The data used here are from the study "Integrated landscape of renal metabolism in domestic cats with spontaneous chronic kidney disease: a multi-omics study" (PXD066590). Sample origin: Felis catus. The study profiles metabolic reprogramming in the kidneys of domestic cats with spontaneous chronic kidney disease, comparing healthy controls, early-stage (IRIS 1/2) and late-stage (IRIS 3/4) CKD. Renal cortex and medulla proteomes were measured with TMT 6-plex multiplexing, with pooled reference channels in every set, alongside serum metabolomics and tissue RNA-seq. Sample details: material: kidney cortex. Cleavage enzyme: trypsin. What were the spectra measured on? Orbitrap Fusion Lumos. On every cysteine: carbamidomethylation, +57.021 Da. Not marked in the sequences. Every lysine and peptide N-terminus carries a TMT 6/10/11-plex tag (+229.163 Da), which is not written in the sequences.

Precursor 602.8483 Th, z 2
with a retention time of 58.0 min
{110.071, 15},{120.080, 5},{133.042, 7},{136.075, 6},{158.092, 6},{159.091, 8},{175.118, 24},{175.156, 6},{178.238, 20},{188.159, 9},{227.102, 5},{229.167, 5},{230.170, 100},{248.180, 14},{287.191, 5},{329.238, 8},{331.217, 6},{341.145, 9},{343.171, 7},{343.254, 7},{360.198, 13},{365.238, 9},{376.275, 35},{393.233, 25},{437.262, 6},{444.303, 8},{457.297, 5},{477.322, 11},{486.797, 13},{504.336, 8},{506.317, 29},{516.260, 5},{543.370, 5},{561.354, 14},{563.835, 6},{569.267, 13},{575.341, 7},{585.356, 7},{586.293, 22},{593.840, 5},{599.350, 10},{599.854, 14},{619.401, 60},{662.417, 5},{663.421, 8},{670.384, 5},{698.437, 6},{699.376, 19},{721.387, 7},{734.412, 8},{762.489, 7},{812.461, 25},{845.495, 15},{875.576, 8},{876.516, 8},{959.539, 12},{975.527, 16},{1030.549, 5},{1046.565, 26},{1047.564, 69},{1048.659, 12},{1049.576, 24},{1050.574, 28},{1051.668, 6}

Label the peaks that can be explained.
175.118 -> y1 +R | 360.198 -> y3 +NA | 586.293 -> y5 +PE | 699.376 -> y6 +L | 812.461 -> y7 +L | 393.233 -> b1 +Y | 506.317 -> b2 +L | 619.401 -> b3 +L | 845.495 -> b5 +PE | 959.539 -> b6 +N | 158.092 -> y1-NH3 | 343.171 -> y3-NH3 | 569.267 -> y5-NH3 | 698.437 -> b4-H2O | 365.238 -> a1 | 593.840 -> precursor-H2O(2+) | 341.145 -> PEN internal | 136.075 -> imm Y | 230.170 -> whole tag

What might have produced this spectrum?
YLLPENAR (near certain)

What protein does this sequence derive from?
All-trans-retinol 13,14-reductase (RETSAT, A0ABI7W0M5), residues 365 to 372.

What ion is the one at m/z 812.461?
Ion: y7. m/z: 812.461. Corresponds to the last 7 residues (LLPENAR), charge 1+.